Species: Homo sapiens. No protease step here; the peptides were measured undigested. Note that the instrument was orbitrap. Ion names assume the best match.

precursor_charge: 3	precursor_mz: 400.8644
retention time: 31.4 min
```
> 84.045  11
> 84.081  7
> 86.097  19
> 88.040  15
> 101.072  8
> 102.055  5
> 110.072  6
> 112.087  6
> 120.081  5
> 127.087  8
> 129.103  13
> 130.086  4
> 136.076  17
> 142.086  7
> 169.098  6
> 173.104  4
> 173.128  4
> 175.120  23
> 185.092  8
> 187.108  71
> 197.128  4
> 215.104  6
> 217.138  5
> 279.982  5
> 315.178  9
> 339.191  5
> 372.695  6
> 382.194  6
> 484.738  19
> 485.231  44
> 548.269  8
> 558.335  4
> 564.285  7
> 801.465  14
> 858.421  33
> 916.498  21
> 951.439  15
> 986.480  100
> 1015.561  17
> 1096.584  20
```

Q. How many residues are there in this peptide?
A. It contains 9 residues.

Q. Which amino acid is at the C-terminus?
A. Arginine, symbol R.

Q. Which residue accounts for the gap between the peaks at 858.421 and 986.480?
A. The two peaks differ by 128.059; this matches glutamine (Q), residue mass 128.059.

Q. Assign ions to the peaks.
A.
ion	m/z
y1 +R	175.120
y5^2+	372.695
y6 +N	858.421
y7 +Q	986.480
b2 +DV	215.104
y4-NH3	564.285
y7-H2O^2+	484.738
y7-NH3^2+	485.231
a1	88.040
a2	187.108
Q-NH3 immonium	84.045
Q immonium	101.072
R-NH3 immonium	112.087
Y immonium	136.076

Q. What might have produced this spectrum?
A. DVQNYYSRR
How sure: fairly high